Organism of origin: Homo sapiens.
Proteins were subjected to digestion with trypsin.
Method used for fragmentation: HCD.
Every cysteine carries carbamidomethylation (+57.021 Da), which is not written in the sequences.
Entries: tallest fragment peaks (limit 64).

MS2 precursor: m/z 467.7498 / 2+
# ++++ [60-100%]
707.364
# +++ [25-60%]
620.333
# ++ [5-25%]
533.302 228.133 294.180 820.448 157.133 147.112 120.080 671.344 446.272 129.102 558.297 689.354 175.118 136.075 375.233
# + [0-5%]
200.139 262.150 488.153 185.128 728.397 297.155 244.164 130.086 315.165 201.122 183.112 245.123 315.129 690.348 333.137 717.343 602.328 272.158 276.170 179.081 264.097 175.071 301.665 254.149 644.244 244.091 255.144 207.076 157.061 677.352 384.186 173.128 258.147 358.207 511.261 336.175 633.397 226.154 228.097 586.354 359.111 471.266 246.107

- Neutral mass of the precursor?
  Taking the proton mass 1.00728 off the m/z and then multiplying by 2 gives 933.485 Da.

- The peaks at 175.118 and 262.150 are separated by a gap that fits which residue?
  The observed gap, 87.032, agrees with the residue mass of serine (S), 87.032.

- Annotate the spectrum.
  707.364 y7
620.333 y6
533.302 y5
228.133 b2
820.448 y8
157.133 internal-AI-28
446.272 y4
689.354 y7-18
175.118 y1
375.233 y3
200.139 a2
262.150 y2
185.128 internal-AI
297.155 b3-18
315.165 b3
201.122 internal-IS
183.112 internal-IS-18
245.123 y2-17
333.137 internal-SSSA
602.328 y6-18
272.158 internal-SAI
175.071 internal-SS
301.665 y6-18^2+
254.149 internal-SAI-18
157.061 internal-SS-18
384.186 b4-18
173.128 internal-IS-28
258.147 y5-18^2+
358.207 y3-17
228.097 internal-SSA-18
246.107 internal-SSA

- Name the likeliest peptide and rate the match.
  1) [Carbamyl]-AISSSAISR - firm

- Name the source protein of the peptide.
  Cleavage and polyadenylation specificity factor subunit 6 (CPSF6, Q16630), residues 423 to 431.

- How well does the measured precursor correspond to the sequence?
  The error is -3.1 ppm relative to the theoretical m/z of 467.7513.

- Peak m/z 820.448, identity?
  m/z 820.448 is assigned as y8, that is, the last 8 residues (ISSSAISR), charge 1+.